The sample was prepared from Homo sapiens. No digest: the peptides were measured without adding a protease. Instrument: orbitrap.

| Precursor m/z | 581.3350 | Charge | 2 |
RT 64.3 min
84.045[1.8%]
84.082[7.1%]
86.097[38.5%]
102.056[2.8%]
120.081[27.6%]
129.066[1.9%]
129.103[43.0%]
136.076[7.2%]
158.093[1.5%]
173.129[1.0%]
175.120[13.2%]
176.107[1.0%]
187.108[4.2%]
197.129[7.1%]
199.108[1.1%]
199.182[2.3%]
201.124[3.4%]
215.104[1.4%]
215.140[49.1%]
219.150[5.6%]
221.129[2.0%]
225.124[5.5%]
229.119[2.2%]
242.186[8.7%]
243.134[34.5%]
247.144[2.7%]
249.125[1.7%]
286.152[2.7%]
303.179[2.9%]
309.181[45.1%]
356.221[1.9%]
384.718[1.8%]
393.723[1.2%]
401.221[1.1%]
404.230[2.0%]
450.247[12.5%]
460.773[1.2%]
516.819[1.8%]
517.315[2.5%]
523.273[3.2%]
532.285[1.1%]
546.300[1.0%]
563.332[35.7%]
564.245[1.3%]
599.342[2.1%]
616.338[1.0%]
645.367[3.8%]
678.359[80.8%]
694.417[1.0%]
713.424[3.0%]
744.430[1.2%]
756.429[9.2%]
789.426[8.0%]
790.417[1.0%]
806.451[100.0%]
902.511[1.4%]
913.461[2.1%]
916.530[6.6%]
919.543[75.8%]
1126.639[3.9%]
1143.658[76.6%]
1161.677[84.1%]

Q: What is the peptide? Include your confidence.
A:
1. EIIKDIFQR - 99%

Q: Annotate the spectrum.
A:
imm E-H2O	84.045
imm K-NH3	84.082
imm L/I	86.097
a1	102.056
imm F	120.081
y1-NH3	158.093
y1	175.120
internal DI-CO	201.124
a2	215.140
b2-H2O	225.124
internal DI	229.119
internal IK	242.186
b2	243.134
y2-NH3	286.152
y2	303.179
b3	356.221
y3	450.247
y8^2	516.819
y4-NH3	546.300
y4	563.332
b5	599.342
y5	678.359
b6-H2O	694.417
y6-NH3	789.426
y6	806.451
y7-NH3	902.511
y7	919.543

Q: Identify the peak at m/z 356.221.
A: m/z 356.221 represents b3, namely the first 3 residues (EII), charge 1+.

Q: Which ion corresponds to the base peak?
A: Peak m/z 806.451 -> y6: the last 6 residues (KDIFQR), charge 1+.

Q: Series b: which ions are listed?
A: b2, b3 and b5.

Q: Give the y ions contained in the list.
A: y1, y2, y3, y4, y5, y6, y7 and y8.